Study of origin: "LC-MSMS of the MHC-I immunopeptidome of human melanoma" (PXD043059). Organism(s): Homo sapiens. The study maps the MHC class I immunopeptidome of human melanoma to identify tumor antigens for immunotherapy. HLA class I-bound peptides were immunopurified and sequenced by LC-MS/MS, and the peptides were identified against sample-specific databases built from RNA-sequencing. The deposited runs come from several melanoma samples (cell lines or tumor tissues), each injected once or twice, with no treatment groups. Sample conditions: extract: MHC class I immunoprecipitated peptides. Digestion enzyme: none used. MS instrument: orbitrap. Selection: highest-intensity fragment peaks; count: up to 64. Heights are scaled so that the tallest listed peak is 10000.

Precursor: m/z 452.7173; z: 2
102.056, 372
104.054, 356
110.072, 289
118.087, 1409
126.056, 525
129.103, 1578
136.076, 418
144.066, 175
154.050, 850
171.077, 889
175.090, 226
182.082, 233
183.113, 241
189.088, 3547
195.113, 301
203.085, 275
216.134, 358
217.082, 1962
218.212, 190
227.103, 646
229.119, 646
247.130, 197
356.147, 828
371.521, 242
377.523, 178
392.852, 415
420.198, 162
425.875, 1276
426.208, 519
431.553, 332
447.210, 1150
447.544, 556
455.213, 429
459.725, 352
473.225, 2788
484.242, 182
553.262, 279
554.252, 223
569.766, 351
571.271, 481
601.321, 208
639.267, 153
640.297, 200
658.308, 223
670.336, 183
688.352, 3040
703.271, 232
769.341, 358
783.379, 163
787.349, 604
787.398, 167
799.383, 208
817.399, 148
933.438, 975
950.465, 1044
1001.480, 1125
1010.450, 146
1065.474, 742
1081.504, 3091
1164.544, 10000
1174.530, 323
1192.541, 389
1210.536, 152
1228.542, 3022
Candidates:
1. SESKPEEV | 0.99
Modifications: none
Calculated mass: 903.4185 Da
Mass error: +1.7 ppm
Matched intensity: 33%
Protein's organism: Homo sapiens
Observed mass: 903.420 Da
Order taken from the database: P5-E6
Interpreted peaks: 189.09 a2, 688.35 y6, 473.23 y4, 217.08 b2, 118.09 y1, 356.15 int. PEE, 229.12 y2-H2O, 787.35 b7, 455.21 y4-H2O, 102.06 immonium E, 769.34 b7-H2O, 658.31 b6, 601.32 y5, 799.38 y7-H2O, 640.30 b6-H2O, 247.13 y2, 670.34 y6-H2O, 484.24 int. KPEE, 817.40 y7